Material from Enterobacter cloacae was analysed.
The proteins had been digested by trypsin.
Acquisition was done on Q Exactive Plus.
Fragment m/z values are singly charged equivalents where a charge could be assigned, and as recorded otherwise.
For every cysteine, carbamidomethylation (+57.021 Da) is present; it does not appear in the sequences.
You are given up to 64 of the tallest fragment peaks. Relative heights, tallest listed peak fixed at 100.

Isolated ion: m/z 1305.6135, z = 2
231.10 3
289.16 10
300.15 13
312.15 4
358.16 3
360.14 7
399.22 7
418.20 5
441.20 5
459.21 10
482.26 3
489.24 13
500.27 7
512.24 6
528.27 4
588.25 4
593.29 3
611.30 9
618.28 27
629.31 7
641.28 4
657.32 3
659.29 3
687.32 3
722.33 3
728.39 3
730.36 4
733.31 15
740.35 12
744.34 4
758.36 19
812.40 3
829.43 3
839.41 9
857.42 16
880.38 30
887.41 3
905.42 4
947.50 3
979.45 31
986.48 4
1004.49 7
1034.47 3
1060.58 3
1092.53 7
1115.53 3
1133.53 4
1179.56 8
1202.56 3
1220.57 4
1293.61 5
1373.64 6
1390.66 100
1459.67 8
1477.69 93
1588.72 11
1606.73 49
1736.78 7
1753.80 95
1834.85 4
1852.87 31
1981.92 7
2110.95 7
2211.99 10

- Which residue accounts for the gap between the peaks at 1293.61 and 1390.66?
  The residue mass of proline (P) is 97.05, which matches the gap of 97.05.

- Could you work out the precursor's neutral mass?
  The calculation (m/z − 1.00728) × 2 returns 2609.212 Da.

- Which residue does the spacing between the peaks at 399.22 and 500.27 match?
  A difference of 101.05 is observed; it matches threonine (T), residue mass 101.05.

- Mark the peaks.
  289.16 (y2+); 418.20 (y3+); 489.24 (y4+); 618.28 (y5+); 733.31 (y6+); 880.38 (y7+); 979.45 (y8+); 1092.53 (y9+); 1179.56 (y10+); 1293.61 (y11+); 1390.66 (y12+); 1477.69 (y13+); 1606.73 (y14+); 1753.80 (y15+); 1852.87 (y16+); 1981.92 (y17+); 2110.95 (y18+); 2211.99 (y19+); 300.15 (b3+); 399.22 (b4+); 500.27 (b5+); 629.31 (b6+); 758.36 (b7+); 857.42 (b8+); 1004.49 (b9+); 1133.53 (b10+); 1220.57 (b11+); 1373.64 (y12-NH3+); 687.32 (y12-NH3++); 1459.67 (y13-H2O+); 1588.72 (y14-H2O+); 1736.78 (y15-NH3+); 1834.85 (y16-H2O+); 482.26 (b5-H2O+); 611.30 (b6-H2O+); 740.35 (b7-H2O+); 839.41 (b8-H2O+); 986.48 (b9-H2O+); 1115.53 (b10-H2O+); 1202.56 (b11-H2O+); 730.36 (a7+); 829.43 (a8+); 231.10 (internal TE); 358.16 (internal EEV); 360.14 (internal TEE); 459.21 (internal EVTE)

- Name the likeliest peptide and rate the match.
  1. GLEVTEEVFESPNSIVFDEAENR, 99%

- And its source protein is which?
  Ornithine carbamoyltransferase (arcB_2, A0A144IZF1), residues 298 to 320; it is shared, with other genes numbering 3.

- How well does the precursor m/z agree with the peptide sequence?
  Against the calculated m/z of 1305.6139, the error is -0.3 ppm.

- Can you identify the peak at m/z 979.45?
  That peak, m/z 979.45, is y8+: the last 8 residues (VFDEAENR), charge 1+.